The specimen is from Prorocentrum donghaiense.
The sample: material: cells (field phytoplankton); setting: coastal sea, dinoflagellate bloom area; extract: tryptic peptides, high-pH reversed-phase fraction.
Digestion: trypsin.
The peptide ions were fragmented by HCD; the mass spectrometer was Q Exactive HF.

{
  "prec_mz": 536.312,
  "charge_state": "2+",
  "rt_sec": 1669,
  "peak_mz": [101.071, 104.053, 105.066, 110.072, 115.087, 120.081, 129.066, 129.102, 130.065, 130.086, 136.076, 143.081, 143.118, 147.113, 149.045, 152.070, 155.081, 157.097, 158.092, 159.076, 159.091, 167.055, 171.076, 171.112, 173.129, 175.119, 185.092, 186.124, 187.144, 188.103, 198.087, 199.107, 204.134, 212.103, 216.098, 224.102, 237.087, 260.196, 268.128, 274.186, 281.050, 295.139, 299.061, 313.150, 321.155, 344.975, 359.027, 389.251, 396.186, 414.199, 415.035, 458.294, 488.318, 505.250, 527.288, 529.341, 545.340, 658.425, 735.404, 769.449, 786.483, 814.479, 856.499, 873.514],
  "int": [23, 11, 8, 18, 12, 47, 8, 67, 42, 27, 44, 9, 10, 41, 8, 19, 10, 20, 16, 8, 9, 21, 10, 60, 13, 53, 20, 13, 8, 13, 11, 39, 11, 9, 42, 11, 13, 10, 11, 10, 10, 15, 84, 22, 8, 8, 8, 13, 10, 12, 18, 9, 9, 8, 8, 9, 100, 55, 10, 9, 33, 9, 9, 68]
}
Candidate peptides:
1. TPSQIGVTLR	near certain
Modifications: none; Formula: C46H82N14O15; Bond coverage: 7 of 9; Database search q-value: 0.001; Neutral mass: 1070.609 Da; Order not shown by the fragments: T1-P2, T8-L9
Peak identities:
* 101.071 = immonium Q
* 158.092 = y1-NH3
* 171.112 = a2
* 175.119 = y1
* 199.107 = b2
* 268.128 = b3-H2O
* 295.139 = int(PSQ-H2O)
* 313.150 = int(PSQ)
* 389.251 = y3
* 396.186 = b4-H2O
* 414.199 = b4
* 488.318 = y4
* 545.340 = y5
* 658.425 = y6
* 769.449 = y7-NH3
* 786.483 = y7
* 873.514 = y8